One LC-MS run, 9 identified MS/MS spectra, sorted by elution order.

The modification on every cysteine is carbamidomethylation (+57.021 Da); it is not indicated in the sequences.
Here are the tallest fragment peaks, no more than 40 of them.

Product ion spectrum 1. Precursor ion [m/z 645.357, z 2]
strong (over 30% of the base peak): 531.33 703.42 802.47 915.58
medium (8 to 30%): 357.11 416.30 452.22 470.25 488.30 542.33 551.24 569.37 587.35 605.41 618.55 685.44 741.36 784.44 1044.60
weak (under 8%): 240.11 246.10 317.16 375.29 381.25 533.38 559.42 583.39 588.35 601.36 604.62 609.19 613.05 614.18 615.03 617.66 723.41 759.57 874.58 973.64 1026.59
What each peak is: 246.10 [y2 +AR], 317.16 [y3 +A], 416.30 [y4 +V], 531.33 [y5 +D], 703.42 [y7 +AT], 802.47 [y8 +V], 915.58 [y9 +L], 551.24 [y11(2+) +SV], 375.29 [b4], 488.30 [b5 +L], 587.35 [b6 +V], 759.57 [b8 +AT], 874.58 [b9 +D], 973.64 [b10 +V], 1044.60 [b11 +A], 685.44 [y7-18], 784.44 [y8-18], 542.33 [y11-18(2+)], 357.11 [b4-18], 470.25 [b5-18], 569.37 [b6-18], 741.36 [b8-18], 1026.59 [b11-18], 559.42 [a6], 588.35 [b6 iso1]
Suggested sequence: STSVLVATDVAAR 99%
PTMs: none

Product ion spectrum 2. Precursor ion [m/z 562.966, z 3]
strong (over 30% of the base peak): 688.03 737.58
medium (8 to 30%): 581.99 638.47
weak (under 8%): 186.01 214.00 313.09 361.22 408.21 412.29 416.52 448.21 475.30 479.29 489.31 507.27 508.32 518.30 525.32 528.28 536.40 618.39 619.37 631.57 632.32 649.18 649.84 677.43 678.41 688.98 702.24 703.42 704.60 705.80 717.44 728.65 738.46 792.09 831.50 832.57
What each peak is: 581.99 [y11(2+)], 638.47 [y12(2+) +L], 688.03 [y13(2+) +V], 737.58 [y14(2+) +V], 214.00 [b2 +NV], 313.09 [b3 +V], 507.27 [b5-18], 508.32 [b5-18 iso1]
Suggested sequence: NVVVLGTQWGDEGKGK 90%
PTMs: none

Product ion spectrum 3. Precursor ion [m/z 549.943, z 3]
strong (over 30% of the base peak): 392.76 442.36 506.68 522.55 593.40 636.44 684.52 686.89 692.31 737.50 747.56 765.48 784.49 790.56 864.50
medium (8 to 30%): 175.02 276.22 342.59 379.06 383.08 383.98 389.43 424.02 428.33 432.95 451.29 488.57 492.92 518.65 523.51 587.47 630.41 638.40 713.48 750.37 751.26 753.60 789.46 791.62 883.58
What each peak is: 276.22 [y2 +TR], 389.43 [y3 +L], 636.44 [y5 +SC], 765.48 [y6 +E], 864.50 [y7 +V], 432.95 [y7(2+)], 713.48 [b6], 784.49 [b7 +A], 392.76 [b7(2+)], 883.58 [b8 +V], 442.36 [b8(2+)], 506.68 [b9(2+) +E], 630.41 [b11(2+) +SC], 686.89 [b12(2+) +L], 737.50 [b13(2+) +T], 424.02 [y7-18(2+)], 383.98 [b7-18(2+)], 428.33 [a4]
Suggested sequence: ARDIQEAVESCLTR 99%
PTMs: only the fixed ones

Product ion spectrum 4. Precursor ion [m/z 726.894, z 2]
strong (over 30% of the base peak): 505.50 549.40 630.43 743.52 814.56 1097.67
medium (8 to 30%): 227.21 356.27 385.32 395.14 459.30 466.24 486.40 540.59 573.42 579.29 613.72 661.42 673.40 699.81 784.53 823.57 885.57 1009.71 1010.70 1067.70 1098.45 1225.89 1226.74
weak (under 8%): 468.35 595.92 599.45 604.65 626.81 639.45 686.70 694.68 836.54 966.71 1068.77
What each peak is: 459.30 [y5], 573.42 [y6 +N], 630.43 [y7 +G], 743.52 [y8 +L], 814.56 [y9 +A], 885.57 [y10 +A], 1097.67 [y12 +PD], 549.40 [y12(2+)], 1226.74 [y13 +E], 227.21 [b2 +IL], 356.27 [b3 +E], 639.45 [b6 +PDA], 823.57 [b8 +AL], 385.32 [y4-17], 661.42 [y14-18(2+)], 966.71 [a10]
Suggested sequence: ILEPDAALGNGGLGR 99%
PTMs: none

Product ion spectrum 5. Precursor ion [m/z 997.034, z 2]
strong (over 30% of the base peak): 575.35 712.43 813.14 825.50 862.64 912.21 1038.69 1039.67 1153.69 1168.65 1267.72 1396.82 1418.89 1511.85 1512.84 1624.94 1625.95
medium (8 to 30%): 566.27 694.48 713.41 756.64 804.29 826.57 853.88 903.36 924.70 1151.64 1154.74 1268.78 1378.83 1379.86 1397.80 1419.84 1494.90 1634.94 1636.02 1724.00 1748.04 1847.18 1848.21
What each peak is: 575.35 [y5], 712.43 [y6 +H], 825.50 [y7 +L], 924.70 [y8 +V], 1038.69 [y9 +N], 1153.69 [y10 +D], 1267.72 [y11 +N], 1396.82 [y12 +E], 1511.85 [y13 +D], 756.64 [y13(2+)], 1624.94 [y14 +L], 813.14 [y14(2+)], 1724.00 [y15 +V], 862.64 [y15(2+)], 912.21 [y16(2+) +V], 1168.65 [b11], 1418.89 [b13 +LH], 1634.94 [b15 +SE], 1748.04 [b16 +L], 1847.18 [b17 +V], 694.48 [y6-18], 1378.83 [y12-18], 1379.86 [y12-17], 1151.64 [b11-17], 713.41 [y6 iso1], 826.57 [y7 iso1], 1039.67 [y9 iso1], 1154.74 [y10 iso1], 1268.78 [y11 iso1], 1397.80 [y12 iso1], 1419.84 [b13 iso1], 1512.84 [y13 iso1], 1625.95 [y14 iso1], 1636.02 [b15 iso1], 1848.21 [b17 iso1]
Suggested sequence: AVVVLDENDNVLHSELVK 99%
PTMs: none

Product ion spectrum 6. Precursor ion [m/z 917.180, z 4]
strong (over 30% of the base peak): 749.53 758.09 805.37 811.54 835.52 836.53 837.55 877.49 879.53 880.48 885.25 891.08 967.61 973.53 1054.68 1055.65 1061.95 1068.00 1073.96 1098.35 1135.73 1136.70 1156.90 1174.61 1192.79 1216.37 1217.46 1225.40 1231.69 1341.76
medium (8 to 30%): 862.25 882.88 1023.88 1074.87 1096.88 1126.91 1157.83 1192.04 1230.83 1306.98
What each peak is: 749.53 [y7], 836.53 [y8 +S], 967.61 [y9 +M], 1054.68 [y10 +S], 1098.35 [y20(2+)], 1174.61 [b22(2+)], 1225.40 [b23(2+) +T], 1306.98 [b24(2+) +Y], 837.55 [y8 iso1]
Suggested sequence: IDGSEQRDGVLDSVTDQDSKDSTYSMSSTLSLTK 90%
PTMs: none
Organism: Rattus norvegicus

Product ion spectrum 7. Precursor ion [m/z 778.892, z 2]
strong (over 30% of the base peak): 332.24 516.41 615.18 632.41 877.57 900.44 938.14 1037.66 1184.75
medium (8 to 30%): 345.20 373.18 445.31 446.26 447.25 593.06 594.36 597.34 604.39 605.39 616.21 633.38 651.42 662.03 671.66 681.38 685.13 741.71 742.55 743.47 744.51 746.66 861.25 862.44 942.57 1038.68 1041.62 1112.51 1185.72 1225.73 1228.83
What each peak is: 332.24 [y3 +GQK], 445.31 [y4 +I], 516.41 [y5 +A], 877.57 [y8 +VYV], 1037.66 [y9 +C], 1184.75 [y10 +F], 593.06 [y10(2+)], 373.18 [b4], 942.57 [b8], 1041.62 [b9 +V], 1112.51 [b10 +A], 1225.73 [b11 +I], 597.34 [y6-18], 345.20 [a4], 1038.68 [y9 iso1], 1185.72 [y10 iso1]
Suggested sequence: DSGIFCVYVAIGQK 95%
PTMs: only the fixed ones

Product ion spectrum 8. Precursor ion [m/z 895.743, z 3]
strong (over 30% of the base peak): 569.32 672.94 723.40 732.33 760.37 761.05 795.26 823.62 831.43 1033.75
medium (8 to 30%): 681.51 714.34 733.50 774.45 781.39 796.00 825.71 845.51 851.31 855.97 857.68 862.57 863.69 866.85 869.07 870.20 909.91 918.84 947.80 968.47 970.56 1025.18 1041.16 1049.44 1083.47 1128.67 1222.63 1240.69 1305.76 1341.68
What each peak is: 569.32 [y4], 732.33 [y5 +Y], 831.43 [y6 +V], 672.94 [y11(2+)], 723.40 [y12(2+) +T], 823.62 [y14(2+) +SL], 866.85 [y15(2+) +S], 1240.69 [b12], 1341.68 [b13 +T], 1222.63 [b12-18], 968.47 [b19-18(2+)], 714.34 [y5-18 or y12-18(2+)], 733.50 [y5 iso1]
Suggested sequence: SSSTAFMQLSSLTPEDTAVYYCAR 90%
PTMs: only the fixed ones

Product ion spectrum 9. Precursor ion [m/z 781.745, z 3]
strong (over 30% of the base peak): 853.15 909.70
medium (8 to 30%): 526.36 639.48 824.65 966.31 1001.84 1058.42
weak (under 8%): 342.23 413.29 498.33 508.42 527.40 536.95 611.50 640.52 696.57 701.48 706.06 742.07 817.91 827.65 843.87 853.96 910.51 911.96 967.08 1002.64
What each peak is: 824.65 [y14(2+)], 853.15 [y15(2+) +G], 909.70 [y16(2+) +L], 966.31 [y17(2+) +I], 1001.84 [y18(2+) +A], 1058.42 [y19(2+) +I], 706.06 [y19(3+)], 342.23 [b3 +DII], 413.29 [b4 +A], 526.36 [b5 +I], 639.48 [b6 +L], 696.57 [b7 +G], 527.40 [b5 iso1], 640.52 [b6 iso1]
Suggested sequence: DIIAILGMDELSEADKQLVNR 90%
PTMs: none

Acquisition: Protein digestion was performed with trypsin. Expect fragment mass errors of up to 0.5 m/z.